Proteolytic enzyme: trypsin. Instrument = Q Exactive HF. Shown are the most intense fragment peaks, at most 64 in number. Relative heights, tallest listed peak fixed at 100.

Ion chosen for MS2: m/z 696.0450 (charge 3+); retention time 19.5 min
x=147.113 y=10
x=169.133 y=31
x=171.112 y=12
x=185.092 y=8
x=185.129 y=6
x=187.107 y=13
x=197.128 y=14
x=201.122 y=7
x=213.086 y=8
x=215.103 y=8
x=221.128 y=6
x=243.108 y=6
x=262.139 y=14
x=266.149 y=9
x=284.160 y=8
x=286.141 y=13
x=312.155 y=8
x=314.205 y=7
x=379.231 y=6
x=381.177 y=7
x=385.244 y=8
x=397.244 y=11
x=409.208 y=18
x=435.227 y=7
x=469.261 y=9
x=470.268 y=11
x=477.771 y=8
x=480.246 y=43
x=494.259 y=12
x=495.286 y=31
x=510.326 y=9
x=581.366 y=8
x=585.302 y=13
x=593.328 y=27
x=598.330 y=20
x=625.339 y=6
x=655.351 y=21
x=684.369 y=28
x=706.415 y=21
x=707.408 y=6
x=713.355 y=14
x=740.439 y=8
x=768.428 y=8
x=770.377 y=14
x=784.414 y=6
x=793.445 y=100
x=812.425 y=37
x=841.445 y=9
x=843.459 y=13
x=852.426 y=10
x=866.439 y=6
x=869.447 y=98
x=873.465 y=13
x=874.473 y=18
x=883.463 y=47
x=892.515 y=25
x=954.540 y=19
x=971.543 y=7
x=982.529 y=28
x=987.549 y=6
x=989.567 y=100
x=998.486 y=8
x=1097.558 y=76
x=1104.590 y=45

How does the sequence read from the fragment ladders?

The precursor's neutral mass is 2085.113 Da, given m/z 696.0450 and charge 3+.

y ladder from the C-terminus, baseline water + proton = 19.018:
y1 147.113: +128.095 = K
y2 262.139: +115.026 = D
y3 409.208: +147.069 = F
y4 480.246: +71.038 = A
y5 593.328: +113.082 = L/I
y6 706.415: +113.087 = L/I
y7 793.445: +87.030 = S
y8 892.515: +99.070 = V
y9 989.567: +97.052 = P
y10 1104.590: +115.023 = D
Remaining mass between the last y ion and MH+: 981.53 = an unresolved gap

Here is the b series, read from the N-terminus and starting from a proton (1.007):
b2 215.103: +214.096 = possibly D + V
b4 470.268: +255.165 = possibly R + V
b5 585.302: +115.034 = D
b6 684.369: +99.067 = V
b7 812.425: +128.056 = Q
b8 869.447: +57.022 = G
b9 982.529: +113.082 = L/I
b10 1097.558: +115.029 = D

Partial sequence: [gap 214.096][gap 255.165]DVQGLDPVSLLAFDK. L is written for L/I.

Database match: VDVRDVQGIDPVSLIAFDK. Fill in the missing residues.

214.096 Da is VD, whose residues add up to 214.095.
255.165 Da is VR, whose residues add up to 255.170.
Its calculated mass is 2085.111 Da, and the precursor gives 2085.113.

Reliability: almost certain
Identified fragments:
m/z 793.45: y7
m/z 989.57: y9
m/z 869.45: b8
m/z 1097.56: b10
m/z 1104.59: y10
m/z 480.25: y4
m/z 812.43: b7
m/z 169.13: PV-CO internal
m/z 495.29: y9^2
m/z 684.37: b6
m/z 982.53: b9
m/z 593.33: y5
m/z 892.52: y8
m/z 706.42: y6
m/z 954.54: a9
m/z 409.21: y3
m/z 262.14: y2
m/z 197.13: PV internal
m/z 585.30: b5
m/z 187.11: a2
m/z 286.14: GID internal
m/z 171.11: GI internal
m/z 470.27: b4
m/z 397.24: PVSL internal
m/z 852.43: b8-NH3
m/z 147.11: y1
m/z 266.15: PVS-H2O internal
m/z 510.33: PVSLI internal
m/z 284.16: PVS internal
m/z 312.16: DPV internal
m/z 185.09: DP-CO internal
m/z 581.37: PVSLIA internal
m/z 215.10: b2
m/z 213.09: DP internal
m/z 385.24: SLIA internal
m/z 201.12: SL internal
m/z 435.23: b8^2
m/z 314.21: SLI internal
m/z 185.13: IA internal